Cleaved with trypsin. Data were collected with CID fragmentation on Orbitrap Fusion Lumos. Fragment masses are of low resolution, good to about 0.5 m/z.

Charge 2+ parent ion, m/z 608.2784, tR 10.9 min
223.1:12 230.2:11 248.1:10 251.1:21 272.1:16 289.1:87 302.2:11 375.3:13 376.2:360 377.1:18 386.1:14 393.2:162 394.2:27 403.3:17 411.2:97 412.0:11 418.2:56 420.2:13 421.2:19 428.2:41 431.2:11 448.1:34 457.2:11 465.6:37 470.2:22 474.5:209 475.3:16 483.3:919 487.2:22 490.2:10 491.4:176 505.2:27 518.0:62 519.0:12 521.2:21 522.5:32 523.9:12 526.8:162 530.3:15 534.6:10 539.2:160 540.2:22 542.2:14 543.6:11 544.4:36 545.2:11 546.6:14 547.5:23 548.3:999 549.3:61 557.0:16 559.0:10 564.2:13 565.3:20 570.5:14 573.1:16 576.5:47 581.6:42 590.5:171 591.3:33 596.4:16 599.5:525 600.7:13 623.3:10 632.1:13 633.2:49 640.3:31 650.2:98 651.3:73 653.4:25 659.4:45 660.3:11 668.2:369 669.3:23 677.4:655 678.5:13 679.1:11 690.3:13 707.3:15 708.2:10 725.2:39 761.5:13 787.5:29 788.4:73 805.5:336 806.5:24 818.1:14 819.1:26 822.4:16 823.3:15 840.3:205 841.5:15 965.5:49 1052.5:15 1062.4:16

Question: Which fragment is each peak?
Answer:
376.2	y1
491.4	y2
548.3	y3
677.4	y4
805.5	y5
965.5	y6
483.3	y6²⁺
526.8	y7²⁺
251.1	b2
411.2	b3
539.2	b4
668.2	b5
725.2	b6
840.3	b7
659.4	y4-H2O
787.5	y5-H2O
788.4	y5-NH3
474.5	y6-H2O²⁺
393.2	b3-H2O
521.2	b4-H2O
650.2	b5-H2O
640.3	a5
599.5	prec-H2O²⁺
377.1	y1 isotope
394.2	b3-H2O isotope
412.0	b3 isotope
540.2	b4 isotope
549.3	y3 isotope
669.3	b5 isotope
678.5	y4 isotope
806.5	y5 isotope
841.5	b7 isotope

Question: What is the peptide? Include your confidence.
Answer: {"YSC[Carbamidomethyl]QEGDK[TMT6plex]": "99%"}

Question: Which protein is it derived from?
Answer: Protein S100-A2 (S100A2, P29034), residues 20 to 27.

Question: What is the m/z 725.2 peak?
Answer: At m/z 725.2 the ion is b6, which denotes the first 6 residues (YSCQEG), charge 1+.

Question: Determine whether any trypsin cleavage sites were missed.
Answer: None.